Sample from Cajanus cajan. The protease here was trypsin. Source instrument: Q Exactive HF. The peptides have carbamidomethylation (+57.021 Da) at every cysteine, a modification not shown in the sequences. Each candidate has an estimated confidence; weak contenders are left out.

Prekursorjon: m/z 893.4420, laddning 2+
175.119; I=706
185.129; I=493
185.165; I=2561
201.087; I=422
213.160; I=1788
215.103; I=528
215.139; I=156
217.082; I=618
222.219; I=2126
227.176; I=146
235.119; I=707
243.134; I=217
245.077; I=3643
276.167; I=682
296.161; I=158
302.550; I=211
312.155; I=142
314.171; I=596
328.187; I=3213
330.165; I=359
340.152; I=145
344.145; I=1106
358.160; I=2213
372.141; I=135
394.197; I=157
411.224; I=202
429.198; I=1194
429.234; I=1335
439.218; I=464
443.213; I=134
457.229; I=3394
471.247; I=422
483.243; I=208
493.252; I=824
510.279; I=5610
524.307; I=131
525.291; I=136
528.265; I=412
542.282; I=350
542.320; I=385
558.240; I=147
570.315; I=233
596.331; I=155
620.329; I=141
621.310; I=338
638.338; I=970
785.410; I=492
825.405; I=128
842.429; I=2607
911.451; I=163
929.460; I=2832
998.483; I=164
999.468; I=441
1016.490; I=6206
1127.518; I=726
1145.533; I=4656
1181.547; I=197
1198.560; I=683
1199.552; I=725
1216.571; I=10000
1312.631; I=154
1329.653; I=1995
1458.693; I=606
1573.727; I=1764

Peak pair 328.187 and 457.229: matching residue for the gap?
The gap equals 129.042 and corresponds to glutamate (E), which has a residue mass of 129.043.

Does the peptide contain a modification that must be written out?
No modification to report.

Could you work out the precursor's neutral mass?
Subtract 1.00728 from the m/z and multiply the result by 2: 1784.869 Da.

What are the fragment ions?
* 175.119 = y1
* 185.129 = IA internal
* 185.165 = a2
* 201.087 = AE internal
* 213.160 = b2
* 215.103 = VD internal
* 215.139 = EI-CO internal
* 217.082 = ES internal
* 235.119 = PH internal
* 243.134 = EI internal
* 245.077 = DE internal
* 276.167 = y2
* 296.161 = EIA-H2O internal
* 314.171 = EIA internal
* 328.187 = b3
* 340.152 = DEI-H2O internal
* 344.145 = VDE internal
* 358.160 = DEI internal
* 429.198 = DEIA internal
* 429.234 = a4
* 439.218 = b4-H2O
* 443.213 = EIAE internal
* 457.229 = b4
* 493.252 = y4-NH3
* 510.279 = y4
* 542.320 = a5
* 570.315 = b5
* 620.329 = y5-H2O
* 621.310 = y5-NH3
* 638.338 = y5
* 785.410 = y6
* 825.405 = y7-NH3
* 842.429 = y7
* 911.451 = y8-H2O
* 929.460 = y8
* 998.483 = y9-H2O
* 999.468 = y9-NH3
* 1016.490 = y9
* 1127.518 = y10-H2O
* 1145.533 = y10
* 1198.560 = y11-H2O
* 1199.552 = y11-NH3
* 1216.571 = y11
* 1312.631 = y12-NH3
* 1329.653 = y12
* 1458.693 = y13
* 1573.727 = y14

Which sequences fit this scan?
LVDEIAESSGFQPHTR (0.99)

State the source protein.
ATP synthase delta chain, chloroplastic (KK1_008212, A0A151U827), residues 122 to 137.

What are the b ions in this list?
b2, b3, b4 and b5.

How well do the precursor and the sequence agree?
That is an error of +0.1 ppm, since the calculated m/z is 893.4419.

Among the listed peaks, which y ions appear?
y1, y2, y4, y5, y6, y7, y8, y9, y10, y11, y12, y13 and y14.